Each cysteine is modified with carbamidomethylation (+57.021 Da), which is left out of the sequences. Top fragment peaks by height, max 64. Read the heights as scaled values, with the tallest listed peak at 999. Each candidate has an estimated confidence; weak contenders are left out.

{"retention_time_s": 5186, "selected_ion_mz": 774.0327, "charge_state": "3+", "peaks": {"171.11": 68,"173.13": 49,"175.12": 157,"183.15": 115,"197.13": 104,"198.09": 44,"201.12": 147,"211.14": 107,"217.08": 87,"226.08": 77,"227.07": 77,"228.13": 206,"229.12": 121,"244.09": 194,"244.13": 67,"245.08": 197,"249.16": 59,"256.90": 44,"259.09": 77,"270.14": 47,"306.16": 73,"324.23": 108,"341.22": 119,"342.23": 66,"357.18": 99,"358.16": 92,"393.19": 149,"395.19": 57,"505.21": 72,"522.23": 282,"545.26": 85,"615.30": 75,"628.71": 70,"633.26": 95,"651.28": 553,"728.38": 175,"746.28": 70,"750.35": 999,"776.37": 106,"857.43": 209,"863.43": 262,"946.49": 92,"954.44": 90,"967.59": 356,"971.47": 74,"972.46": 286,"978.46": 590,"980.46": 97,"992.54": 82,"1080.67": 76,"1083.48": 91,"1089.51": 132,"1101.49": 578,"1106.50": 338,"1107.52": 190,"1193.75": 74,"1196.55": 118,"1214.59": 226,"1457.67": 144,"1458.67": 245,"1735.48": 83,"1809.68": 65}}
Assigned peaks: y1 175.12, int(VE-CO) 201.12, b2-NH3 211.14, int(ES) 217.08, int(ED-H2O) 227.07, int(VE) 229.12, int(QD) 244.09, int(ED) 245.08, int(EE) 259.09, y2 306.16, int(IQD) 357.18, int(VEE) 358.16, y3 393.19, y4-NH3 505.21, y4 522.23, b5 615.30, y5-H2O 633.26, y5 651.28, b6 728.38, y6 750.35, b7 857.43, y7 863.43, b8-H2O 954.44, b8 972.46, y8 978.46, b9-H2O 1083.48, b9 1101.49, y9 1106.50, b10 1214.59, b12 1457.67, b12+i 1458.67
Proposed peptides:
- KVEEELEDEIQDIVEESMR (very strong, 99%)
Modified residues: none
Calculated monoisotopic mass: 2319.0788 Da
Backbone bonds with an ion: 14 of 18

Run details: The peptides come from proteins digested with trypsin. Precursor fragmentation: HCD.